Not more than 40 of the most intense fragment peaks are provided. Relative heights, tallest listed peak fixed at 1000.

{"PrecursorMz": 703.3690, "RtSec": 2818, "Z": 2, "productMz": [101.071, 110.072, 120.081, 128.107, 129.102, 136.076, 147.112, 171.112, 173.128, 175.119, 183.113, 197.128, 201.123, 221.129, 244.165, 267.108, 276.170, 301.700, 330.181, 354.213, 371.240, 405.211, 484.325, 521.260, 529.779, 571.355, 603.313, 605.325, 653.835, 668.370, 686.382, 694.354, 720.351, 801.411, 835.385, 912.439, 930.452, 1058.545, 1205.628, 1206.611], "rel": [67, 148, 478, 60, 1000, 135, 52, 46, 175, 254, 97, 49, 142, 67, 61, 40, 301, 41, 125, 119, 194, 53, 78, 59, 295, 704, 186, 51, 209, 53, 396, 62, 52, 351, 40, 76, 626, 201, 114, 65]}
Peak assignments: [(175.119, "y1"), (371.240, "y3"), (484.325, "y4"), (571.355, "y5"), (686.382, "y6"), (801.411, "y7"), (930.452, "y8"), (1058.545, "y9"), (529.779, "y9++"), (1205.628, "y10"), (603.313, "y10++"), (653.835, "y11++"), (201.123, "b2"), (605.325, "b5"), (720.351, "b6"), (835.385, "b7"), (354.213, "y3-NH3"), (668.370, "y6-H2O"), (912.439, "y8-H2O"), (521.260, "y9-NH3++"), (183.113, "b2-H2O"), (330.181, "b3-H2O"), (173.128, "a2"), (694.354, "parent-H2O++"), (197.128, "internal PV"), (276.170, "internal FK"), (405.211, "internal FKE"), (120.081, "Imm-F")]
Interpretation: VTFKEDN[Deamidated]SLPVR
Match confidence: 99%
Mods: deamidation on N7
Share of listed intensity explained: 76%
Bonds covered: 10 of 11
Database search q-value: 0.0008
Order taken from the database: P10-V11

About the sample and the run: The sample was digested using trypsin. Instrument: Q Exactive HF, HCD.